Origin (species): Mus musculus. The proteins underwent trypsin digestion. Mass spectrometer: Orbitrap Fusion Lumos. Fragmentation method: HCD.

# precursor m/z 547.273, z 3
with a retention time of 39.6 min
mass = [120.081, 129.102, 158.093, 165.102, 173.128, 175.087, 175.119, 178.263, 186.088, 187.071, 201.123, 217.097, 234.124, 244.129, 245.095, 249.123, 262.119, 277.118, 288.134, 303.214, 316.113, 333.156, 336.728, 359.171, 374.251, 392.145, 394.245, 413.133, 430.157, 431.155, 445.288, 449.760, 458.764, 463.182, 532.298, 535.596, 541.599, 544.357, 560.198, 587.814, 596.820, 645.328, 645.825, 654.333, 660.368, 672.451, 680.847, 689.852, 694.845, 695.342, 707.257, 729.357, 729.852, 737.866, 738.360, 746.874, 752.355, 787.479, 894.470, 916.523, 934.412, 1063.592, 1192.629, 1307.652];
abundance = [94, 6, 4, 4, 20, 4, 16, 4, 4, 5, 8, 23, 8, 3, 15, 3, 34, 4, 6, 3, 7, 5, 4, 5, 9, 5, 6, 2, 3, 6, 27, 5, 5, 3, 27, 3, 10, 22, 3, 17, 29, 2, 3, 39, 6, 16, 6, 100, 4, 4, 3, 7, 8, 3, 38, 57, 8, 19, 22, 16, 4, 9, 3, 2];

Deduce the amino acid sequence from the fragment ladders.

The precursor is at m/z 547.273, its charge is 3+, and its neutral mass is 1638.797 Da.

y series (read from the C-terminus; start 19.018, water plus a proton):
y1 175.119: +156.101 = R
y2 303.214: +128.095 = K
y3 374.251: +71.037 = A
y4 445.288: +71.037 = A
y5 544.357: +99.069 = V
y6 672.451: +128.094 = K
y7 787.479: +115.028 = D
y8 916.523: +129.044 = E
y9 1063.592: +147.069 = F
y10 1192.629: +129.037 = E
y11 1307.652: +115.023 = D
Whole peptide (MH+) minus the last y ion: 332.15 = a gap, not read here

b series, N-terminal residue first, counted from a proton (1.007):
b2 262.119: +261.112 = maybe F + N; order not shown
b3 333.156: +71.037 = A

Reading, N- to C-terminus: [gap 261.112]ADEFEDKVAAKR (unresolved stretches are given as masses).

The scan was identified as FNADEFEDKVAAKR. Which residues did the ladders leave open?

- FN: calculated 261.111, observed 261.112
Total: 1638.800 Da calculated, 1638.797 Da from the precursor.

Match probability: 99%
Peak identities:
m/z 175.119: y1
m/z 303.214: y2
m/z 374.251: y3
m/z 445.288: y4
m/z 544.357: y5
m/z 672.451: y6
m/z 336.728: y6++
m/z 787.479: y7
m/z 394.245: y7++
m/z 916.523: y8
m/z 458.764: y8++
m/z 1063.592: y9
m/z 532.298: y9++
m/z 1192.629: y10
m/z 596.820: y10++
m/z 1307.652: y11
m/z 654.333: y11++
m/z 689.852: y12++
m/z 746.874: y13++
m/z 262.119: b2
m/z 333.156: b3
m/z 158.093: y1-NH3
m/z 449.760: y8-H2O++
m/z 587.814: y10-H2O++
m/z 645.328: y11-H2O++
m/z 645.825: y11-NH3++
m/z 680.847: y12-H2O++
m/z 737.866: y13-H2O++
m/z 738.360: y13-NH3++
m/z 245.095: b2-NH3
m/z 431.155: b4-NH3
m/z 560.198: b5-NH3
m/z 234.124: a2
m/z 541.599: parent-NH3+++
m/z 186.088: internal NA
m/z 187.071: internal AD
m/z 244.129: internal DK
m/z 249.123: internal EF-CO
m/z 277.118: internal EF
m/z 316.113: internal ADE
m/z 392.145: internal DEF
m/z 430.157: internal NADE
m/z 463.182: internal ADEF
m/z 120.081: imm(F)